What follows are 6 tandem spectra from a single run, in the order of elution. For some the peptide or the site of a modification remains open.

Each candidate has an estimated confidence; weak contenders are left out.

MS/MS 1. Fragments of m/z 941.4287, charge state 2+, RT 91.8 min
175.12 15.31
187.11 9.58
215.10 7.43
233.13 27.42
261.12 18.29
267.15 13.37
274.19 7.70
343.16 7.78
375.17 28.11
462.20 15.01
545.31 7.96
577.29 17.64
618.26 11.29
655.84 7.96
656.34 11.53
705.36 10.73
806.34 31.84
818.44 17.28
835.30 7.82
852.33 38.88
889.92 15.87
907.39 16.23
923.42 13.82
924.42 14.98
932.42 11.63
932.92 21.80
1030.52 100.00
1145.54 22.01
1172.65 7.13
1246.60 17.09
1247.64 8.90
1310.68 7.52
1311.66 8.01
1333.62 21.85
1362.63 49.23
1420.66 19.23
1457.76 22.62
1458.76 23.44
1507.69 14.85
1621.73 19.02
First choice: PYNSSSTDPDLQSSEVR
Posterior probability: 99%
Modified residues: none
Measured neutral mass: 1880.843 Da
Ion assignments:
175.12 15.31 (y1)
187.11 9.58 (unknown)
215.10 7.43 (unknown)
233.13 27.42 (a2)
261.12 18.29 (b2)
267.15 13.37 (unknown)
274.19 7.70 (y2)
343.16 7.78 (unknown)
375.17 28.11 (b3)
462.20 15.01 (b4)
545.31 7.96 (unknown)
577.29 17.64 (y5)
618.26 11.29 (b6-H2O)
655.84 7.96 (unknown)
656.34 11.53 (unknown)
705.36 10.73 (y6)
806.34 31.84 (unknown)
818.44 17.28 (y7)
835.30 7.82 (unknown)
852.33 38.88 (b8)
889.92 15.87 (unknown)
907.39 16.23 (unknown)
923.42 13.82 (unknown)
924.42 14.98 (unknown)
932.42 11.63 (parent-H2O++)
932.92 21.80 (parent-NH3++)
1030.52 100.00 (y9)
1145.54 22.01 (y10)
1172.65 7.13 (unknown)
1246.60 17.09 (unknown)
1247.64 8.90 (unknown)
1310.68 7.52 (unknown)
1311.66 8.01 (unknown)
1333.62 21.85 (y12)
1362.63 49.23 (unknown)
1420.66 19.23 (y13)
1457.76 22.62 (unknown)
1458.76 23.44 (unknown)
1507.69 14.85 (y14)
1621.73 19.02 (y15)

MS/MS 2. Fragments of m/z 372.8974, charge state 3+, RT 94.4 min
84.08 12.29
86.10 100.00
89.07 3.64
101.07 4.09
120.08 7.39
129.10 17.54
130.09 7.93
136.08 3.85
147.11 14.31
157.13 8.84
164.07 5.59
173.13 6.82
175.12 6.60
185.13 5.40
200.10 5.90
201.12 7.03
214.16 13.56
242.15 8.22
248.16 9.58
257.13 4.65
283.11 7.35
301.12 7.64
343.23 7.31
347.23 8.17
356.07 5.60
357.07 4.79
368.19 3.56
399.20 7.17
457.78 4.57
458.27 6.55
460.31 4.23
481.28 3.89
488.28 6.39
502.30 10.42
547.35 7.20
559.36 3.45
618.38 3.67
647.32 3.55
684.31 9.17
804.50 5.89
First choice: LAQYK[Carbamidomethyl]LPVK
Posterior probability: 70%
Measured neutral mass: 1115.670 Da
Ion assignments:
84.08 12.29 (K-NH3 immonium)
86.10 100.00 (L/I immonium)
89.07 3.64 (unknown)
101.07 4.09 (Q immonium)
120.08 7.39 (unknown)
129.10 17.54 (y1-H2O)
130.09 7.93 (y1-NH3)
136.08 3.85 (Y immonium)
147.11 14.31 (y1)
157.13 8.84 (a2)
164.07 5.59 (unknown)
173.13 6.82 (unknown)
175.12 6.60 (unknown)
185.13 5.40 (b2)
200.10 5.90 (internal-AQ)
201.12 7.03 (unknown)
214.16 13.56 (unknown)
242.15 8.22 (unknown)
248.16 9.58 (unknown)
257.13 4.65 (unknown)
283.11 7.35 (unknown)
301.12 7.64 (unknown)
343.23 7.31 (y3)
347.23 8.17 (unknown)
356.07 5.60 (unknown)
357.07 4.79 (unknown)
368.19 3.56 (unknown)
399.20 7.17 (unknown)
457.78 4.57 (unknown)
458.27 6.55 (y7-NH3++)
460.31 4.23 (unknown)
481.28 3.89 (unknown)
488.28 6.39 (unknown)
502.30 10.42 (y8++)
547.35 7.20 (unknown)
559.36 3.45 (unknown)
618.38 3.67 (unknown)
647.32 3.55 (unknown)
684.31 9.17 (unknown)
804.50 5.89 (y6)

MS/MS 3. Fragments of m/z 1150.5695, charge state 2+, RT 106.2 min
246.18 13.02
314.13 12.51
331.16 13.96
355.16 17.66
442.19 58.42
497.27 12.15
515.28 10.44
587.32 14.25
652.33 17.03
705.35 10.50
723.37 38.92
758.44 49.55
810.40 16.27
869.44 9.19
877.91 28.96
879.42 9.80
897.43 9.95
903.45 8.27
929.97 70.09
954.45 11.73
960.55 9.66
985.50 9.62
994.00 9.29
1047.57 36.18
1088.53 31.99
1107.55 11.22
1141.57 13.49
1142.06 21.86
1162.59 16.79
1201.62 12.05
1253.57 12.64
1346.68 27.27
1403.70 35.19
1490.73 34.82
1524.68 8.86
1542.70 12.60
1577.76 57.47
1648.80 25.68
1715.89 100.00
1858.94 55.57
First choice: SPEQPLASSGPSN[Deamidated]STTPNTTVVK
Posterior probability: 98%
Modified residues: deamidation on N13
Measured neutral mass: 2299.124 Da
Ion assignments:
246.18 13.02 (y2)
314.13 12.51 (b3)
331.16 13.96 (unknown)
355.16 17.66 (internal-PEQ)
442.19 58.42 (b4)
497.27 12.15 (unknown)
515.28 10.44 (unknown)
587.32 14.25 (unknown)
652.33 17.03 (b6)
705.35 10.50 (b7-H2O)
723.37 38.92 (b7)
758.44 49.55 (y7)
810.40 16.27 (b8)
869.44 9.19 (unknown)
877.91 28.96 (unknown)
879.42 9.80 (b9-H2O)
897.43 9.95 (b9)
903.45 8.27 (unknown)
929.97 70.09 (y19++)
954.45 11.73 (b10)
960.55 9.66 (unknown)
985.50 9.62 (unknown)
994.00 9.29 (y20++)
1047.57 36.18 (y10)
1088.53 31.99 (unknown)
1107.55 11.22 (unknown)
1141.57 13.49 (parent-H2O++)
1142.06 21.86 (parent-H2O++ 13C)
1162.59 16.79 (y11)
1201.62 12.05 (unknown)
1253.57 12.64 (b13)
1346.68 27.27 (y13)
1403.70 35.19 (y14)
1490.73 34.82 (y15)
1524.68 8.86 (b16-H2O)
1542.70 12.60 (b16)
1577.76 57.47 (y16)
1648.80 25.68 (y17)
1715.89 100.00 (unknown)
1858.94 55.57 (y19)

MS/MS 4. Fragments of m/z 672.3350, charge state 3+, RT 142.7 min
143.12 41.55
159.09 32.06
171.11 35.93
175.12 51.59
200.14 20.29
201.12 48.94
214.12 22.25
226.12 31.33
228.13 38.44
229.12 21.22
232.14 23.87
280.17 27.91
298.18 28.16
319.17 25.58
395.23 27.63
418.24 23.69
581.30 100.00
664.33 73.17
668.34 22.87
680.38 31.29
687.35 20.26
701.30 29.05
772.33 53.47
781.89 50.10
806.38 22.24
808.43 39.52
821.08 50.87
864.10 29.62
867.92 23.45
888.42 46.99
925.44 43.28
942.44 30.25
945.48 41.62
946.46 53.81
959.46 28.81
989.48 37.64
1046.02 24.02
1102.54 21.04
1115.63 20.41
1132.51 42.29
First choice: AGQTNLTPQFM[Oxidation]QVYVSGR at M+2
Posterior probability: 98%
Modified residues: oxidation on M11
Measured neutral mass: 2013.983 Da (M+2 peak)
Ion assignments:
143.12 41.55 (unknown)
159.09 32.06 (unknown)
171.11 35.93 (unknown)
175.12 51.59 (y1)
200.14 20.29 (unknown)
201.12 48.94 (unknown)
214.12 22.25 (unknown)
226.12 31.33 (unknown)
228.13 38.44 (unknown)
229.12 21.22 (unknown)
232.14 23.87 (y2)
280.17 27.91 (unknown)
298.18 28.16 (unknown)
319.17 25.58 (y3)
395.23 27.63 (unknown)
418.24 23.69 (y4)
581.30 100.00 (y5)
664.33 73.17 (y11++)
668.34 22.87 (b7-H2O)
680.38 31.29 (y6)
687.35 20.26 (unknown)
701.30 29.05 (unknown)
772.33 53.47 (unknown)
781.89 50.10 (unknown)
806.38 22.24 (unknown)
808.43 39.52 (y7)
821.08 50.87 (unknown)
864.10 29.62 (unknown)
867.92 23.45 (unknown)
888.42 46.99 (unknown)
925.44 43.28 (unknown)
942.44 30.25 (unknown)
945.48 41.62 (unknown)
946.46 53.81 (unknown)
959.46 28.81 (unknown)
989.48 37.64 (unknown)
1046.02 24.02 (unknown)
1102.54 21.04 (y9)
1115.63 20.41 (unknown)
1132.51 42.29 (unknown)

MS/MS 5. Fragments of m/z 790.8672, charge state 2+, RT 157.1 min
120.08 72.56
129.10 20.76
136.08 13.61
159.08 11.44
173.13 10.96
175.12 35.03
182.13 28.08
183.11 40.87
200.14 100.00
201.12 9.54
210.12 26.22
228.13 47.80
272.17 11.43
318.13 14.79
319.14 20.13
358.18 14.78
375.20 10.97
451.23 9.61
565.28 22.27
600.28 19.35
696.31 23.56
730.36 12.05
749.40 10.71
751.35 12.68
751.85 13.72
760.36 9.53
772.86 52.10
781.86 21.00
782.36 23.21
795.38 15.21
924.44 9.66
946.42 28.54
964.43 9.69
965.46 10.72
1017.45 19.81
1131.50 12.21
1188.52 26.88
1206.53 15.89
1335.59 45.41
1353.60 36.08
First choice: none found
Measured neutral mass: 1579.720 Da

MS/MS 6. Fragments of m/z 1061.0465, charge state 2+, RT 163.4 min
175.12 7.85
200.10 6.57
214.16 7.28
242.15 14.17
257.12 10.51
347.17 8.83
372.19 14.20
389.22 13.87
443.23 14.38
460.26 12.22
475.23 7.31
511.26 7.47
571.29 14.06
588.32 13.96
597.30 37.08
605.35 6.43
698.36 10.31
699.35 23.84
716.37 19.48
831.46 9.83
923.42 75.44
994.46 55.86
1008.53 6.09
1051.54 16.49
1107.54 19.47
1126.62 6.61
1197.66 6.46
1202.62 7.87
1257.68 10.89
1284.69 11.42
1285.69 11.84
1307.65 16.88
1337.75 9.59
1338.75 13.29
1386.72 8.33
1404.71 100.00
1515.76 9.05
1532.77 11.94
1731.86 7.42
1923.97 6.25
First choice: QLFAQQPSLIAPGGN[Deamidated]AYTSR at M+1
Posterior probability: 90%
Modified residues: deamidation on N15
Measured neutral mass: 2120.078 Da (M+1 peak)
Ion assignments:
175.12 7.85 (y1)
200.10 6.57 (internal-AQ)
214.16 7.28 (a2)
242.15 14.17 (b2)
257.12 10.51 (internal-QQ)
347.17 8.83 (internal-FAQ)
372.19 14.20 (b3-NH3)
389.22 13.87 (b3)
443.23 14.38 (b4-NH3)
460.26 12.22 (b4)
475.23 7.31 (internal-FAQQ)
511.26 7.47 (unknown)
571.29 14.06 (b5-NH3)
588.32 13.96 (b5)
597.30 37.08 (y5)
605.35 6.43 (unknown)
698.36 10.31 (b6-H2O)
699.35 23.84 (b6-NH3)
716.37 19.48 (b6)
831.46 9.83 (unknown)
923.42 75.44 (y9)
994.46 55.86 (y10)
1008.53 6.09 (unknown)
1051.54 16.49 (parent-H2O++)
1107.54 19.47 (y11)
1126.62 6.61 (b10)
1197.66 6.46 (b11)
1202.62 7.87 (y12-H2O)
1257.68 10.89 (unknown)
1284.69 11.42 (unknown)
1285.69 11.84 (unknown)
1307.65 16.88 (y13)
1337.75 9.59 (unknown)
1338.75 13.29 (unknown)
1386.72 8.33 (unknown)
1404.71 100.00 (y14)
1515.76 9.05 (y15-NH3)
1532.77 11.94 (y15)
1731.86 7.42 (y17)
1923.97 6.25 (unknown)

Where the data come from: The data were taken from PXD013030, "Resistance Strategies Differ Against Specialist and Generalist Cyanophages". Sample details: organism: Synechococcus; treatment: cyanophage infection. Digestion protease: trypsin. The spectra come from Q Exactive, and fragmentation was by HCD.